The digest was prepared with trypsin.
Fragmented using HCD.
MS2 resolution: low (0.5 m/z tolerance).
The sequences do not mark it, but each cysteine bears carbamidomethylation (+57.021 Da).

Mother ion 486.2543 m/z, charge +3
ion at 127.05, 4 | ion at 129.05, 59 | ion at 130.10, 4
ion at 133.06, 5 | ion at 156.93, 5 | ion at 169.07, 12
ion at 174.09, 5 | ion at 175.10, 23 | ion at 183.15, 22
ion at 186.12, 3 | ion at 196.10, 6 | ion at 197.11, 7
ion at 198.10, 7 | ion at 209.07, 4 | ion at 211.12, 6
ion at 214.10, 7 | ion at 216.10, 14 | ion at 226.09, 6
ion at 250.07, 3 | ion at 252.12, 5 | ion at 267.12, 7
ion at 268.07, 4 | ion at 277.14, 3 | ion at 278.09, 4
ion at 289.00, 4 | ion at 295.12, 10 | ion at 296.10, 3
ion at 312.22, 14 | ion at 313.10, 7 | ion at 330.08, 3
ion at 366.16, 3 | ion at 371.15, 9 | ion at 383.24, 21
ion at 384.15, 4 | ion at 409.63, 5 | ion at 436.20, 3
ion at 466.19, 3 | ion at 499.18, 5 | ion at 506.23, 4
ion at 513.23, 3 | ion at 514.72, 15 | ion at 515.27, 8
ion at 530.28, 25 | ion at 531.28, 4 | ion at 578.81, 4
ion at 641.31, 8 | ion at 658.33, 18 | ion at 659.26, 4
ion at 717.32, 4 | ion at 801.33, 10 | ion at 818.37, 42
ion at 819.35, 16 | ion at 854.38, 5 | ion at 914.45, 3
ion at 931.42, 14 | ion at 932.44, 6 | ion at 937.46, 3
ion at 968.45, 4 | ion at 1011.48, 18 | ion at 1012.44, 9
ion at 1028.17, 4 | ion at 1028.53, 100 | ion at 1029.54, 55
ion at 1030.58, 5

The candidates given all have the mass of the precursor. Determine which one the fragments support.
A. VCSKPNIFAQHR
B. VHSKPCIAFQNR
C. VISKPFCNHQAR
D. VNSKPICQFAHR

Candidate D. Matches (b and y ions) = 5 for A, 3 for B, 6 for C and 15 for D.

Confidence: 99%
Fragment annotation:
- 175.10: y(1)
- 312.22: y(2)
- 383.24: y(3)
- 530.28: y(4)
- 658.33: y(5)
- 818.37: y(6)
- 931.42: y(7)
- 466.19: y(7)^2+
- 1028.53: y(8)
- 514.72: y(8)^2+
- 578.81: y(9)^2+
- 214.10: b(2)
- 295.12: y(2)-NH3
- 366.16: y(3)-NH3
- 513.23: y(4)-NH3
- 641.31: y(5)-NH3
- 801.33: y(6)-NH3
- 914.45: y(7)-NH3
- 1011.48: y(8)-NH3
- 196.10: b(2)-H2O
- 197.11: b(2)-NH3
- 186.12: a(2)
- 384.15: y(3) iso1
- 531.28: y(4) iso1
- 659.26: y(5) iso1
- 819.35: y(6) iso1
- 932.44: y(7) iso1
- 1012.44: y(8)-NH3 iso1
- 1029.54: y(8) iso1